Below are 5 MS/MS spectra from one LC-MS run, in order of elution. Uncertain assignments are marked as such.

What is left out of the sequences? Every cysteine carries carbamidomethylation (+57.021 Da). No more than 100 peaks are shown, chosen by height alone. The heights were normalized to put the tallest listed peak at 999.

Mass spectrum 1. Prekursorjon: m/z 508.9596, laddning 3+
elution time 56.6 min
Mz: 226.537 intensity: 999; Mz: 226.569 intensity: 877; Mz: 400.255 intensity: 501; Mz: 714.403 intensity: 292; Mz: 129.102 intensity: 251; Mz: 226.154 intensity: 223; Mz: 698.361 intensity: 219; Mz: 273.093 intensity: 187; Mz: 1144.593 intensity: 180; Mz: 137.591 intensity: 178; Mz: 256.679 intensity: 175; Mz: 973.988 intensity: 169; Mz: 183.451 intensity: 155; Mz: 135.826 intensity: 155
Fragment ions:
400.255: y4
714.403: y7 +NSL
698.361: b6
129.102: y1-H2O
Sequences that fit:
1. TEKPELLNSLPGVK, about even, 60%
Measured neutral mass: 1523.857 Da

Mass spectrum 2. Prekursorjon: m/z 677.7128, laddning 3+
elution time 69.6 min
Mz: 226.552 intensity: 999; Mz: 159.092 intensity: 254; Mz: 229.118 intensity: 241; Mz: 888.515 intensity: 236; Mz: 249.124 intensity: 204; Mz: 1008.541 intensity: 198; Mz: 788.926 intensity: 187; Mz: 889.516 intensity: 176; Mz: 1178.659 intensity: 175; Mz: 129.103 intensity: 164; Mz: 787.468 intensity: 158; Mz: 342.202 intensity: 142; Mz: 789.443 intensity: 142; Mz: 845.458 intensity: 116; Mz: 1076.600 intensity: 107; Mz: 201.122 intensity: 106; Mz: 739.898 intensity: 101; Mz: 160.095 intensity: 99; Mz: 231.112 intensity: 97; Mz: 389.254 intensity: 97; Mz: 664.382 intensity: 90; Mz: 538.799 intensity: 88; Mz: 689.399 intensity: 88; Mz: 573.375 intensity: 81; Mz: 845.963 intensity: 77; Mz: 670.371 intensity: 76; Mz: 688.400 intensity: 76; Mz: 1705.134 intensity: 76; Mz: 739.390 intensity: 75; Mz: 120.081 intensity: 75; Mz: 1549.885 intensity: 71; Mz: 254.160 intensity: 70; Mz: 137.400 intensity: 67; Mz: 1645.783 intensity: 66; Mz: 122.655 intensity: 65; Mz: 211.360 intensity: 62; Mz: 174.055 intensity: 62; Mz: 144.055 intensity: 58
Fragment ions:
664.382: y5
1008.541: y8 +TKD
1178.659: y10 +GI
739.390: y13^2 +NNA
788.926: y14^2 +V
845.458: y15^2 +L
229.118: b2 +ID
342.202: b3 +I
789.443: b15-NH3^2
201.122: a2
739.898: y13^2 isotope
845.963: y15^2 isotope
Sequences that fit:
1. IDILVNNAGITKDNLVYR, highly likely, 90%
Chemical formula: C90H151N25O28
Monoisotopic mass: 2030.1160 Da
Share of listed intensity explained: 31%
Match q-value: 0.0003
Measured neutral mass: 2030.117 Da
Order not fixed by the main ion series: I1-D2, N6-A8, G9-I10, T11-D13, N14-R18

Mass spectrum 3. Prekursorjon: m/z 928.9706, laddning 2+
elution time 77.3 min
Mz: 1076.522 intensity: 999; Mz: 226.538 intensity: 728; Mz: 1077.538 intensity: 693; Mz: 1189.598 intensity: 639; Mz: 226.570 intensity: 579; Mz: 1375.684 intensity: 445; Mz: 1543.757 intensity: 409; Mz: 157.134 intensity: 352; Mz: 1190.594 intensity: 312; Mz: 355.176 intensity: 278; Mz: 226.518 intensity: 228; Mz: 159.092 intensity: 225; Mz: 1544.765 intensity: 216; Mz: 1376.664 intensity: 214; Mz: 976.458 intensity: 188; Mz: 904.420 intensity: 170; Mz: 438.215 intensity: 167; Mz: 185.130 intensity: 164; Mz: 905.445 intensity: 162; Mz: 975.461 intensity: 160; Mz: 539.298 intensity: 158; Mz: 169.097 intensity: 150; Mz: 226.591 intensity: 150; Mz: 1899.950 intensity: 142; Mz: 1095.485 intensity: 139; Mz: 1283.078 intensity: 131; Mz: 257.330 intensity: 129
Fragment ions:
904.420: y7
975.461: y8 +A
1076.522: y9 +T
1189.598: y10 +I
1375.684: y11 +W
1543.757: y13 +PA
185.130: b2 +AL
157.134: a2
169.097: int. PA
355.176: int. PAW
159.092: immonium W
976.458: y8 isotope
1190.594: y10 isotope
1544.765: y13 isotope
Sequences that fit:
1. ALEPAWITAQQIEACR, highly likely, 90%
Chemical formula: C81H129N23O25S
Monoisotopic mass: 1855.9251 Da
Share of listed intensity explained: 57%
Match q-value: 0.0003
Measured neutral mass: 1855.927 Da
Order not fixed by the main ion series: A1-L2, P4-A5, Q10-R16

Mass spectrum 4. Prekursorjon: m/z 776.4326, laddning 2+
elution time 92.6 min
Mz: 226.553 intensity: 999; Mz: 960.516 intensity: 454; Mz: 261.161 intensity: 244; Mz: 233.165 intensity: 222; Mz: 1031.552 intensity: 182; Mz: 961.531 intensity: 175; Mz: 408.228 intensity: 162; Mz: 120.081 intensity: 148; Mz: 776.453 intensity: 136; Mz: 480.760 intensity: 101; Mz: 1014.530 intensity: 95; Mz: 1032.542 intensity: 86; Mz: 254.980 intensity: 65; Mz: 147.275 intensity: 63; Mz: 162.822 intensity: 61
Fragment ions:
960.516: y8
480.760: y8^2
1031.552: y9 +A
261.161: b2 +FI
408.228: b3 +F
1014.530: y9-NH3
233.165: a2
120.081: immonium F
Sequences that fit:
1. FIFIAPPSYEVLR, highly likely, 90%
Chemical formula: C77H114N16O18
Monoisotopic mass: 1550.8497 Da
Share of listed intensity explained: 50%
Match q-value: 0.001
Source protein: Guanylate kinase (gmk, A0A172T435)
Position in protein: 132-144
Measured neutral mass: 1550.851 Da
Order not fixed by the main ion series: F1-I2, P6-R13

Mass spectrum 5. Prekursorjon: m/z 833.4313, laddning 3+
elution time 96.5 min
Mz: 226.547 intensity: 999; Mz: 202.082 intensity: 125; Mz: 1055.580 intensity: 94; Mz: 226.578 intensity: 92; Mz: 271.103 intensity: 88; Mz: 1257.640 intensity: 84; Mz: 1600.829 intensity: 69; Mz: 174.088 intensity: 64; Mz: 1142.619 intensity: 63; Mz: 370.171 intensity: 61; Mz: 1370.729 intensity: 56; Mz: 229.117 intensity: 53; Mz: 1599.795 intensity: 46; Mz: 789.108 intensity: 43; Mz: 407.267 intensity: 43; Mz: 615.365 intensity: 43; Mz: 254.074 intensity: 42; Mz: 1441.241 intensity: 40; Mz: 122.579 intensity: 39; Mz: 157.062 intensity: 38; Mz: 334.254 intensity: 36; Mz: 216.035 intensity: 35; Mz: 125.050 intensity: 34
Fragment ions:
407.267: y3 +LFK
615.365: y5 +AH
1055.580: y9
1142.619: y10 +S
1257.640: y11 +D
1370.729: y12 +L
1599.795: y14 +ND
202.082: b2 +NS
271.103: b3-H2O
370.171: b4-H2O
174.088: a2
Sequences that fit:
1. NSSVEVVAINDLDSPETLAHLFK, highly likely, 90%
Chemical formula: C110H176N28O38
Monoisotopic mass: 2497.2700 Da
Share of listed intensity explained: 34%
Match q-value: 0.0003
Source protein: Glyceraldehyde-3-phosphate dehydrogenase (gap, A0A172T344)
Position in protein: 23-45
Measured neutral mass: 2497.272 Da
Order not fixed by the main ion series: N1-S2, S3-I9, N10-D11, P15-L18, A19-H20, L21-K23

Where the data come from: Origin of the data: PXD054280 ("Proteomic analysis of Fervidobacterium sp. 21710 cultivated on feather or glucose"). Proteins extracted by bead-beating, short SDS-PAGE migration, single band excised, cysteines alkylated, trypsin digestion; peptides analysed on Orbitrap Exploris 480 in data-dependent mode; spectral counting. Recorded for this sample: organism: Fervidobacterium sp; strain: DSM 21710; genome: CP126500. The digesting enzyme was trypsin. MS used: Orbitrap Exploris 480.